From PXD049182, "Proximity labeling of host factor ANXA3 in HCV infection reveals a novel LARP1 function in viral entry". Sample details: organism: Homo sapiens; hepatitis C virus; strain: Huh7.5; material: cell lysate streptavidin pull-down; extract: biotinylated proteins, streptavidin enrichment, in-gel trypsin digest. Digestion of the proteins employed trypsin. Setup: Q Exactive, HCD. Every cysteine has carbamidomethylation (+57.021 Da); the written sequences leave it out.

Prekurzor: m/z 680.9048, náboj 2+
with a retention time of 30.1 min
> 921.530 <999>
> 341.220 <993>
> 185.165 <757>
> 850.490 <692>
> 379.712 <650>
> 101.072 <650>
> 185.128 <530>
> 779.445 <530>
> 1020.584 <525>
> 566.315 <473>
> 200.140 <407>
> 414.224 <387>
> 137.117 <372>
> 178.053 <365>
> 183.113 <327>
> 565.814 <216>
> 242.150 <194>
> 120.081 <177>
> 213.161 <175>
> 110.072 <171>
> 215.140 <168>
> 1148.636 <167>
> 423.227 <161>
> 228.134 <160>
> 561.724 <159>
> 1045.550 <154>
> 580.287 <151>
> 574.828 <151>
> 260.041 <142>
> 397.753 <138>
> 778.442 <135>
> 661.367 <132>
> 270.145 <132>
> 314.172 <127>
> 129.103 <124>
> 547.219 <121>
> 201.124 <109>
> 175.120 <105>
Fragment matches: 185.128 [y1] | 779.445 [y7] | 850.490 [y8] | 921.530 [y9] | 1020.584 [y10] | 1148.636 [y11] | 574.828 [y11 2+] | 213.161 [b2] | 341.220 [b3] | 565.814 [y11-H2O 2+] | 566.315 [y11-NH3 2+] | 185.165 [a2] | 200.140 [int(QV-CO)] | 228.134 [int(QV)] | 242.150 [int(IQ)] | 101.072 [immonium Q]
Best match: VIQVAAGSSNLK(+8.01)R(+10.01) (prob. 99%)
Elemental formula: C45[13C]12H103N13[15N]6O18; Calculated mass: 1359.7953 Da; Intensity explained: 63%; Bonds covered: 6 of 12; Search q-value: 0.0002; Protein: Aldehyde dehydrogenase, mitochondrial (ALDH2, P05091); Position in protein: 269-281; Measured neutral mass: 1359.795 Da; Order not fixed by the main ion series: V1-I2, G7-K12